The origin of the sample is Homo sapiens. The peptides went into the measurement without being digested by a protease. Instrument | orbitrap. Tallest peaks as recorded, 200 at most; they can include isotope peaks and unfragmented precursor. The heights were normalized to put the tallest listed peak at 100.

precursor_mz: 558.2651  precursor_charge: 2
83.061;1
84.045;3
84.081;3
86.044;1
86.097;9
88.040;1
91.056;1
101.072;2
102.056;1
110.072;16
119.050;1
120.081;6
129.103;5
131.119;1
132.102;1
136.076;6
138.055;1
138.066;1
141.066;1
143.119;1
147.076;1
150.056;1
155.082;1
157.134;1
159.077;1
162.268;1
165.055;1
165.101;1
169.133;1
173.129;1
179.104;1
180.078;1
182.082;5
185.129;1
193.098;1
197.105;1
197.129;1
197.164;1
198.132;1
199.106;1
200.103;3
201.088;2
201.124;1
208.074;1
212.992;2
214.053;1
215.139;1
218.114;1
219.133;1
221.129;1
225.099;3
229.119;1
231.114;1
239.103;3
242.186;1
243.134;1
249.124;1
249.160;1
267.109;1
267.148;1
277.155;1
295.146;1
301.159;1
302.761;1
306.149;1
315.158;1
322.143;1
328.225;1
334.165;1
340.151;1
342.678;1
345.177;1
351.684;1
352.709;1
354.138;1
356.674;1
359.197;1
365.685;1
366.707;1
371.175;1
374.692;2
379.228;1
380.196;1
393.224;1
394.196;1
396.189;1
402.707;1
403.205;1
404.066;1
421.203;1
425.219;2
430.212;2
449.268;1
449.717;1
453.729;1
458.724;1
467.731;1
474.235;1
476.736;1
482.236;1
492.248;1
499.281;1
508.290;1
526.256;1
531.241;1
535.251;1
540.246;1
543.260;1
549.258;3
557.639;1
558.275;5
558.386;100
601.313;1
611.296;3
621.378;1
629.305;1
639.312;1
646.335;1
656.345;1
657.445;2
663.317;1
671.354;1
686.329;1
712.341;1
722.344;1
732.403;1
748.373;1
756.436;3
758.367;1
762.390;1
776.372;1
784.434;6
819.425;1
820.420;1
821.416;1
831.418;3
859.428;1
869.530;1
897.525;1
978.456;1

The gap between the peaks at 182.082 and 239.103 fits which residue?
The spacing of 57.021 matches glycine (G), whose residue mass is 57.021.

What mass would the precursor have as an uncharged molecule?
1114.516 Da, which is the difference m/z − 1.00728 multiplied by 2.

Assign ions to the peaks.
182.082 → y1
239.103 → y2
340.151 → y3
762.390 → y6
978.456 → y8
225.099 → b2
354.138 → b3
482.236 → b4
629.305 → b5
315.158 → b5++
776.372 → b6
322.143 → y3-H2O
611.296 → b5-H2O
306.149 → b5-H2O++
758.367 → b6-H2O
430.212 → b7-H2O++
458.724 → b8-H2O++
197.105 → a2
601.313 → a5
748.373 → a6
549.258 → precursor-H2O++
345.177 → internal-SEK
396.189 → internal-FFT
492.248 → internal-SEKF
84.045 → immonium E-H2O
84.081 → immonium K-NH3
102.056 → immonium E
110.072 → immonium H
120.081 → immonium F
136.076 → immonium Y

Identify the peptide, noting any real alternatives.
HSEKFFTGY (prob. 99%)

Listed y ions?
y1, y2, y3, y6 and y8.

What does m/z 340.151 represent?
Peak at m/z 340.151, assigned y3: the last 3 residues (TGY), charge 1+.